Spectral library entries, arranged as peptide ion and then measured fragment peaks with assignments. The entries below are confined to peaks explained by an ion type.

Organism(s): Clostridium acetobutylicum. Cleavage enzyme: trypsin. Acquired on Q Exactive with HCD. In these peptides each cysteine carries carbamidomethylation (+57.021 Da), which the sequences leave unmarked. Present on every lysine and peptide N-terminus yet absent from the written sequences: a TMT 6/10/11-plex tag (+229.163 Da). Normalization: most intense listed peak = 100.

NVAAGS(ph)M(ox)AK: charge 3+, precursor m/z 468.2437
230.168 ... 43 "cleaved tag"
344.210 ... 28 "b1"
360.696 ... 53 "y5-H3PO4^2+"
376.272 ... 100 "y1"
415.282 ... 15 "a2"
435.580 ... 23 "precursor-H3PO4^3+"
443.277 ... 69 "b2"
447.308 ... 88 "y2"
514.314 ... 91 "b3"
585.350 ... 51 "b4"
642.372 ... 23 "b5"
711.393 ... 11 "b6-H3PO4"
720.383 ... 11 "y5-H3PO4"
Reliability: confident, 99%

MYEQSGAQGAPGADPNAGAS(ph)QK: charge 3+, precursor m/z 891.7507
101.070 ... 12 "Imm-Q"
155.080 ... 15 "PG internal"
212.100 ... 13 "PN internal"
226.116 ... 19 "GAP internal"
230.168 ... 23 "cleaved tag"
283.137 ... 12 "PNA internal"
341.141 ... 100 "PGAD internal"
376.271 ... 28 "y1"
492.271 ... 45 "y8-H3PO4^2+"
504.328 ... 18 "y2"
524.269 ... 13 "b2"
541.259 ... 21 "y8^2+"
573.349 ... 13 "y3-H3PO4"
644.386 ... 17 "y4-H3PO4"
653.307 ... 25 "b3"
662.339 ... 70 "y12-H3PO4^2+"
701.406 ... 38 "y5-H3PO4"
711.326 ... 47 "y12^2+"
772.442 ... 22 "y6-H3PO4"
781.366 ... 31 "b4"
799.382 ... 13 "y5"
868.396 ... 17 "b5"
925.418 ... 26 "b6"
983.535 ... 73 "y8-H3PO4"
996.453 ... 35 "b7"
1081.513 ... 27 "y8"
1098.561 ... 12 "y9-H3PO4"
1124.513 ... 24 "b8"
1181.532 ... 41 "b9"
1224.576 ... 20 "a10"
1252.570 ... 71 "b10"
1323.671 ... 46 "y12-H3PO4"
1421.651 ... 11 "y12"
Reliability: confident, 99%

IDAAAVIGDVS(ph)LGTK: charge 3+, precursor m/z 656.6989
230.167 ... 26 "cleaved tag"
286.135 ... 9 "IGD internal"
343.250 ... 6 "b1"
376.270 ... 47 "y1"
458.275 ... 6 "b2"
477.318 ... 27 "y2"
516.327 ... 11 "y3-H2O"
529.311 ... 6 "b3"
534.338 ... 92 "y3"
600.349 ... 17 "b4"
647.420 ... 9 "y4"
671.383 ... 88 "b5"
716.439 ... 18 "y5-H3PO4"
770.450 ... 100 "b6"
814.413 ... 7 "y5"
815.508 ... 8 "y6-H3PO4"
883.533 ... 23 "b7"
940.553 ... 7 "b8"
987.550 ... 17 "y8-H3PO4"
1055.576 ... 18 "b9"
1223.665 ... 7 "b11-H3PO4"
Reliability: confident, 99%